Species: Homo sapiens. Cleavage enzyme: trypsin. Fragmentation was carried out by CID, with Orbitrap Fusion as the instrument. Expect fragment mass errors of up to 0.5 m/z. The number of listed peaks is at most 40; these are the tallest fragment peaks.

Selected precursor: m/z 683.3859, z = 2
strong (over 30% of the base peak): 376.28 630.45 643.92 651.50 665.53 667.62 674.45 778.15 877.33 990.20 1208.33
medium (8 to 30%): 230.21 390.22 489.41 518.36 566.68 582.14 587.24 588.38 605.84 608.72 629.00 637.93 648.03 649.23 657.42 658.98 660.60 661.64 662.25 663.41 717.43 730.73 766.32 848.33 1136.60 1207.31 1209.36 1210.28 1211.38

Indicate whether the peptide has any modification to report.
Yes - a TMT 6/10/11-plex tag on the N-terminus, carbamidomethylation on C1 and a TMT 6/10/11-plex tag on K7.

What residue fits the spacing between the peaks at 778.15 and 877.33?
Taking the difference yields 99.18, in agreement with valine (V), residue mass 99.07.

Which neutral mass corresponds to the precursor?
It is 1364.757 Da, since (m/z − 1.00728) × 2 gives that value.

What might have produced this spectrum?
[TMT6plex]-C[Carbamidomethyl]QMEVIK[TMT6plex]
Conf.: 99%

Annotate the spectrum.
674.45 precursor-H2O²⁺; 376.28 y1; 877.33 b5; 778.15 b4; 990.20 b6; 518.36 b2; 489.41 y2; 588.38 y3; 848.33 y5; 717.43 y4; 390.22 b1

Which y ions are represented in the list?
y1, y2, y3, y4 and y5.

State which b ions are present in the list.
b1, b2, b4, b5 and b6.

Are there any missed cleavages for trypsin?
None present.